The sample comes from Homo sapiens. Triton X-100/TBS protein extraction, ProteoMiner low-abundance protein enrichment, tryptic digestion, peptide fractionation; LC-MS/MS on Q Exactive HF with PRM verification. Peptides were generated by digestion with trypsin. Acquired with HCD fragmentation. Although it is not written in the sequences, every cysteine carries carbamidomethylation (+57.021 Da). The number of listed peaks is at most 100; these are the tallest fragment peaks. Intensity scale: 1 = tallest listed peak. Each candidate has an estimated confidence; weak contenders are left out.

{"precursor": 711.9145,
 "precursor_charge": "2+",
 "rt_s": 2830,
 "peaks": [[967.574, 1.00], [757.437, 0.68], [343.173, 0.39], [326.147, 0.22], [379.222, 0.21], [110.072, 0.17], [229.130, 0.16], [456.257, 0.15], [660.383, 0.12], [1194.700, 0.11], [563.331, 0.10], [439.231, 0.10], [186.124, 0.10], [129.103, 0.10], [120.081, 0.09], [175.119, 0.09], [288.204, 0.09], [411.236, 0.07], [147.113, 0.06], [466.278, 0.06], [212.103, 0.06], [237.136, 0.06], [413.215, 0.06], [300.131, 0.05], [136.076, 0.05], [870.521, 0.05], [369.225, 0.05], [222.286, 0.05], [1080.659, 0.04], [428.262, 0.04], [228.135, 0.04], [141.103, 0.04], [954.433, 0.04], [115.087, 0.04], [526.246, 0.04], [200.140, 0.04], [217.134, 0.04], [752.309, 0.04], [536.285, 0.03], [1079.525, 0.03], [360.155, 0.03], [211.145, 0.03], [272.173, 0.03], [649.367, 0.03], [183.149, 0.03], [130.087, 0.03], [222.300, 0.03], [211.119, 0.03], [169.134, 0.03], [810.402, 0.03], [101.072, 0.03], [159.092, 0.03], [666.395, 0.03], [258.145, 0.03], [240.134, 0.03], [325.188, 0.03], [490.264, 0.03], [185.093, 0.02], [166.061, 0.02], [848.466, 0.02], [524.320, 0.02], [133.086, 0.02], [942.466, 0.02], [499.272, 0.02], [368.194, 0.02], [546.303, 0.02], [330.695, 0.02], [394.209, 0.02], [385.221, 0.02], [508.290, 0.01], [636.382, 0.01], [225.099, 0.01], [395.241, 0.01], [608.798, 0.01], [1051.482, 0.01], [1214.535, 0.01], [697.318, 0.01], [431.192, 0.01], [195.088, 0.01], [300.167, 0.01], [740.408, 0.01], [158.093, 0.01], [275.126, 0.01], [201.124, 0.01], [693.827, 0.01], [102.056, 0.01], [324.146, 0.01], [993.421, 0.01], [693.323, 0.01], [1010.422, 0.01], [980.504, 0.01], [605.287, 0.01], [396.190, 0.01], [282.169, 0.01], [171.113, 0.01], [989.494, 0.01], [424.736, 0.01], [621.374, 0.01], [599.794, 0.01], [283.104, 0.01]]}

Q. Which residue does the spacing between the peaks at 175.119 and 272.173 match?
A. The separation is 97.054, consistent with proline (P) at residue mass 97.053.

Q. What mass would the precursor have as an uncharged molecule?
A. The expression (m/z − 1.00728) × 2 evaluates to 1421.814 Da.

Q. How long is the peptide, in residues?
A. Number of residues: 13.

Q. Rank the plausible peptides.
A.
  AR[+0.9840]NLPLPPPPPPR	confident

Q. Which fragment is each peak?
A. 158.093 = y1-NH3, 175.119 = y1, 183.149 = int LP-CO, 200.140 = int NL-CO, 211.119 = b2-H2O, 211.145 = int LP, 212.103 = b2-NH3, 228.135 = int NL, 229.130 = b2, 272.173 = y2, 325.188 = b6-NH3^2, 326.147 = b3-NH3, 330.695 = y6^2, 343.173 = b3, 369.225 = y3, 379.222 = y7^2, 385.221 = int R[+0.9840]NL, 428.262 = a4, 439.231 = b4-NH3, 456.257 = b4, 466.278 = y4, 536.285 = b5-NH3, 546.303 = y5-NH3, 563.331 = y5, 649.367 = b6-NH3, 660.383 = y6, 666.395 = b6, 740.408 = y7-NH3, 757.437 = y7, 870.521 = y8, 967.574 = y9, 1080.659 = y10, 1194.700 = y11

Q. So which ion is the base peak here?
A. For m/z 967.574, the assignment is y9: the last 9 residues (PLPPPPPPR), charge 1+.

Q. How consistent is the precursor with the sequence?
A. Compared with the calculated m/z (711.9144), the error amounts to +0.1 ppm.